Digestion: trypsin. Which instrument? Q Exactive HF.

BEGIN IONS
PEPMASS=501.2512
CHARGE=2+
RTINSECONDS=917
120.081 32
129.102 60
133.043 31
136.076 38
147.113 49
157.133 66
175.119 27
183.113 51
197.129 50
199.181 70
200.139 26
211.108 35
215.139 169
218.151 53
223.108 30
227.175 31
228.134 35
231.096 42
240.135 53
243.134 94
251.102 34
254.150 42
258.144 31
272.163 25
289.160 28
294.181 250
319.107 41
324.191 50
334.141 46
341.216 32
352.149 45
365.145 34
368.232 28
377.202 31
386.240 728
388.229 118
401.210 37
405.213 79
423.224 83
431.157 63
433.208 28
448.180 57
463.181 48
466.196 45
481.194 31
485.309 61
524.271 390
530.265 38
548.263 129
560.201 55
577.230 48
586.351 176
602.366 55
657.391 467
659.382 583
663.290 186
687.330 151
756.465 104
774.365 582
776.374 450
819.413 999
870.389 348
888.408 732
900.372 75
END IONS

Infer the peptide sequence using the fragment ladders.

The precursor has m/z 501.2512 and charge 2+, which gives a neutral mass of 1000.488 Da.

y fragments, read from the C-terminus, starting with one water and one proton (19.018):
y1 147.113: +128.095 = K
y2 294.181: +147.068 = F
y3 423.224: +129.043 = E
y4 524.271: +101.047 = T
y5 687.330: +163.059 = Y
y6 774.365: +87.035 = S
y7 888.408: +114.043 = N
What is left from the last y ion to MH+: 113.09 = L/I

The assignment is INSYTEFK, and calculation gives its mass as 1000.487 Da. The masses do not tell L from I, so that choice is not read from the ladders.

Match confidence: confident
Peak identities: imm F = 120.081 | y1-H2O = 129.102 | imm Y = 136.076 | y1 = 147.113 | a2 = 200.139 | b2-NH3 = 211.108 | b2 = 228.134 | y2 = 294.181 | SYT-H2O internal = 334.141 | SYT internal = 352.149 | NSY internal = 365.145 | y3-H2O = 405.213 | y3 = 423.224 | NSYT internal = 466.196 | SYTE internal = 481.194 | y4 = 524.271 | y5 = 687.330 | y6 = 774.365 | y7 = 888.408
Likely co-fragmented peptide: ELVATVPAAK (2+, m/z 499.80): y2 = 218.151 | b2 = 243.134 | y4 = 386.240 | y5 = 485.309 | y6 = 586.351 | y7 = 657.391 | y8 = 756.465